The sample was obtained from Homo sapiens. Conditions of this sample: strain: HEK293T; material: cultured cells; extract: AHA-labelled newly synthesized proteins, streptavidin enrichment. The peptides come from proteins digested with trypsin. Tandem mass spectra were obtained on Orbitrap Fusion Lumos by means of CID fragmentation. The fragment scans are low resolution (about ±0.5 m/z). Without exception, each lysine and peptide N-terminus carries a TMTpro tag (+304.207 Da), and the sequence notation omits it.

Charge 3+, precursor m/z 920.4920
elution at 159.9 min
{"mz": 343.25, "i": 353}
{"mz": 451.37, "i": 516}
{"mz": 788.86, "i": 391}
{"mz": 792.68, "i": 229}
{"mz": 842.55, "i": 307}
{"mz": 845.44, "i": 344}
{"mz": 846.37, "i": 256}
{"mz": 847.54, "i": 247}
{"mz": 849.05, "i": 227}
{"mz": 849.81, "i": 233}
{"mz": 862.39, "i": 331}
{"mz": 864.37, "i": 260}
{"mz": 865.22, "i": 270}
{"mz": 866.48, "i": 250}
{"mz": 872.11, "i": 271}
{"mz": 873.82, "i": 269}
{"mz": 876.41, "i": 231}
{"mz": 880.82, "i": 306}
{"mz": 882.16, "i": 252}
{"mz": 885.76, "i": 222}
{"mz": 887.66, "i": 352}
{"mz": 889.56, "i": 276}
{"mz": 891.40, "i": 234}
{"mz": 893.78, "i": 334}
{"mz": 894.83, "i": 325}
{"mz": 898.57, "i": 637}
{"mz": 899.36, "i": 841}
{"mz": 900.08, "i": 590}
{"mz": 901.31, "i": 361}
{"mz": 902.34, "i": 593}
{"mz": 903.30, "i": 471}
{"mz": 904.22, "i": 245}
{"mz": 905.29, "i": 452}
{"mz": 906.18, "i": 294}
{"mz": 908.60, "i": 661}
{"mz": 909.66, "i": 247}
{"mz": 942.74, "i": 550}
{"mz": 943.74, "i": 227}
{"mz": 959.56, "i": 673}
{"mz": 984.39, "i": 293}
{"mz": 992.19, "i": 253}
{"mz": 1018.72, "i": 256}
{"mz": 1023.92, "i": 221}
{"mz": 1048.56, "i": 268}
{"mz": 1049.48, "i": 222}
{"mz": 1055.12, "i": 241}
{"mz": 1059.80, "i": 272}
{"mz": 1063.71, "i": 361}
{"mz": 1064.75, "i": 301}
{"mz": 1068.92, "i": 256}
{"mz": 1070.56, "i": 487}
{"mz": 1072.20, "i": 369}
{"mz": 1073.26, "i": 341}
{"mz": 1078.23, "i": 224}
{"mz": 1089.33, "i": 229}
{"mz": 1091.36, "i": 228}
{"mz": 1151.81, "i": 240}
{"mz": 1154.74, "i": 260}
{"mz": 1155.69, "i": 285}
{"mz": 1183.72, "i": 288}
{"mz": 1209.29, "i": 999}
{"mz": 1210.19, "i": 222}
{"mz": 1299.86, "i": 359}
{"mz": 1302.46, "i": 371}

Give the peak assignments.
343.25 is y3, 842.55 is y8, 1070.56 is y10, 1183.72 is y11, 1063.71 is y19++, 788.86 is b11++, 845.44 is b12++, 902.34 is b13++, 959.56 is b14++, 1023.92 is b15++, 1059.80 is b16++, 1151.81 is b18++, 1209.29 is b19++

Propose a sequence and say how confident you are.
TVEPGIYFIDHLLDEALADPAR (confidence 99%)

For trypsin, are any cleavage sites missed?
No.

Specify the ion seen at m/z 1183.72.
m/z 1183.72, ion y11, the last 11 residues (LLDEALADPAR), charge 1+.